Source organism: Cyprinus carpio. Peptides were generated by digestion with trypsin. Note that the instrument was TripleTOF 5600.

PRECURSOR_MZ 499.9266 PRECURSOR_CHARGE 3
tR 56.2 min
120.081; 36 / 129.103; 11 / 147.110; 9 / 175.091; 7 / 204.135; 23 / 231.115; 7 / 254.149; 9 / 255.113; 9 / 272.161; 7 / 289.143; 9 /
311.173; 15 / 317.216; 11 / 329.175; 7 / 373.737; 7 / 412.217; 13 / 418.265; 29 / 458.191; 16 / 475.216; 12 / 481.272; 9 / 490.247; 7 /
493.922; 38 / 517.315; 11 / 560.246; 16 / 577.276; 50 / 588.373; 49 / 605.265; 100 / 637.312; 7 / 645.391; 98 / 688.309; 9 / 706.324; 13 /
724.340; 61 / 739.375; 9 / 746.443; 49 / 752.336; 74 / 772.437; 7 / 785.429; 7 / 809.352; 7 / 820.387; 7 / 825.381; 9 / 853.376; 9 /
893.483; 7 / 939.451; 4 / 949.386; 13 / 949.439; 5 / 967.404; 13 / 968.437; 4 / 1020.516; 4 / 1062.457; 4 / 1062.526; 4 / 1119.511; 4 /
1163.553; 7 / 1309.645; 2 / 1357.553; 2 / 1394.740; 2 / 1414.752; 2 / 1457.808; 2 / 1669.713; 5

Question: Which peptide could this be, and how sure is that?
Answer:
  DREGFFTGGLTLGK (very strong)

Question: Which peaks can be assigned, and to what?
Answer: 120.081 (imm. F), 129.103 (y(1)-H2O), 204.135 (y(2)), 254.149 (int GLT-H2O), 255.113 (b(2)-NH3), 272.161 (int GLT), 317.216 (y(3)), 418.265 (y(4)), 458.191 (b(4)), 475.216 (b(9)-H2O++), 493.922 (precursor-H2O+++), 588.373 (y(6)), 605.265 (b(5)), 645.391 (y(7)), 724.340 (a(6)), 746.443 (y(8)), 752.336 (b(6)), 853.376 (b(7)), 1163.553 (b(11)-H2O)

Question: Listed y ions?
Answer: y2, y3, y4, y6, y7 and y8.